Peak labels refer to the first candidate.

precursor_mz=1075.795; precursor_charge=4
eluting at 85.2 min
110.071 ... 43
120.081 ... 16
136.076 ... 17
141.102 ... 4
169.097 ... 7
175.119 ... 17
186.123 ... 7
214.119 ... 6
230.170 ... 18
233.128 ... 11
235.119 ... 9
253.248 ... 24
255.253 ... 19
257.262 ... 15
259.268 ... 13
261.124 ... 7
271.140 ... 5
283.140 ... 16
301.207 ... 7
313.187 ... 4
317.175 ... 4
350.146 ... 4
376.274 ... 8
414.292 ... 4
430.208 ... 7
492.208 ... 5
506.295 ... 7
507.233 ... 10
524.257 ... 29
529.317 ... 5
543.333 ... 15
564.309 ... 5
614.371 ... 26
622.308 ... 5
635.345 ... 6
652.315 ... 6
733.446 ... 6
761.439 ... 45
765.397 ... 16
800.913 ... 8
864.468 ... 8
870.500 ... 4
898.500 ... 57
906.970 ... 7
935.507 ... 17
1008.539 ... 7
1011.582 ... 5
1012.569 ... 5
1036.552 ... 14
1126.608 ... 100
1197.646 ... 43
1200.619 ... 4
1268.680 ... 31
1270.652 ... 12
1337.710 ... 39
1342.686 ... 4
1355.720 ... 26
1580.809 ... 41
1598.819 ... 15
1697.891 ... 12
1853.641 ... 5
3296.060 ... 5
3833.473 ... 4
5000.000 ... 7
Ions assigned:
175.119,y1
524.257,y4
652.315,y5
765.397,y6
864.468,y7
935.507,y8
1036.552,y9
1270.652,y11
301.207,b1
414.292,b2
543.333,b3
614.371,b4
761.439,b5
898.500,b6
1011.582,b7
506.295,b7++
1126.608,b8
1197.646,b9
1268.680,b10
1355.720,b11
1598.819,b13
1697.891,b14
507.233,y4-NH3
1337.710,b11-H2O
1580.809,b13-H2O
733.446,a5
870.500,a6
141.102,int. PA-CO
169.097,int. PA
186.123,int. VN-CO
214.119,int. VN
233.128,int. PY-CO
235.119,int. PH
261.124,int. PY
271.140,int. GVN
283.140,int. PAN
313.187,int. VNV
350.146,int. PHD
430.208,int. SWGV
492.208,int. PYSGS
110.071,immonium H
120.081,immonium F
136.076,immonium Y
230.170,whole tag
Proposed peptides: {"(+229.16)-ALEAFHLDAASWGVNVQPYSGSPANFAAYTAVLQPHDR": 0.99}
Elemental formula: C193[13C]4H288N51[15N]O57; Theoretical neutral mass: 4299.1340 Da; Bonds covered: 21 of 37; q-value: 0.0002; Source protein: Serine hydroxymethyltransferase (KIW84_052968, A0A9D4WP21); Residues: 86-123; Taxon: Pisum sativum; Measured neutral mass: 4299.151 Da; Order not fixed by the main ion series: W12-G13, N15-A27, A28-Y29, P35-D37

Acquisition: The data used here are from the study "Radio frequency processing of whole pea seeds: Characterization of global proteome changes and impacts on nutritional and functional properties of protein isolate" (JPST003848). Sample from Lathyrus oleraceus subsp. oleraceus. Conditions of this sample: material: seed protein isolate. Proteins were subjected to digestion with trypsin. These spectra were measured on Q Exactive.